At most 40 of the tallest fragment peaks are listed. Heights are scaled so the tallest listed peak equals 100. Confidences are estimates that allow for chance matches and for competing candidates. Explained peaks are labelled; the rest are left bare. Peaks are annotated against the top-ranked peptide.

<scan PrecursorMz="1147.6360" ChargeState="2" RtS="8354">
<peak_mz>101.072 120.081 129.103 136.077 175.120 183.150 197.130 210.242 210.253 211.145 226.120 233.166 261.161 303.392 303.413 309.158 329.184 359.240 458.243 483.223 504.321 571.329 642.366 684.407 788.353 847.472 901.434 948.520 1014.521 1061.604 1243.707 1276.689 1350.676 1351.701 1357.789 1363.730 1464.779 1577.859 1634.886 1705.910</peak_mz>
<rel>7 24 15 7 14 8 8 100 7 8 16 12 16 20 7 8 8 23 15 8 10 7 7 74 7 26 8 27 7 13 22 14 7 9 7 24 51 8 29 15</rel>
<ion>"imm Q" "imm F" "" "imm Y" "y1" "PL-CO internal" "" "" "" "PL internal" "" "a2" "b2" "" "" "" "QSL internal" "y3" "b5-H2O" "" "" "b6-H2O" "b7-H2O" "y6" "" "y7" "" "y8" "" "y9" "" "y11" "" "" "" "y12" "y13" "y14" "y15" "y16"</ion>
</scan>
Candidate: FLAGSLAGITSQSLTYPLDLAR 90%
Modified residues: none; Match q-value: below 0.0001; Measured neutral mass: 2293.257 Da; Order taken from the database: F1-L2, A3-L6, Q12-S13, P17-D19, L20-A21

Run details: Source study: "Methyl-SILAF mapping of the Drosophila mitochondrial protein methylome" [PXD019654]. Taxon: Drosophila melanogaster. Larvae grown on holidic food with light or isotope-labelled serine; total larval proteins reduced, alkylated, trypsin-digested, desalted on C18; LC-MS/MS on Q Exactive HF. Proteins were cut into peptides with trypsin. For these spectra the fragmentation method was HCD.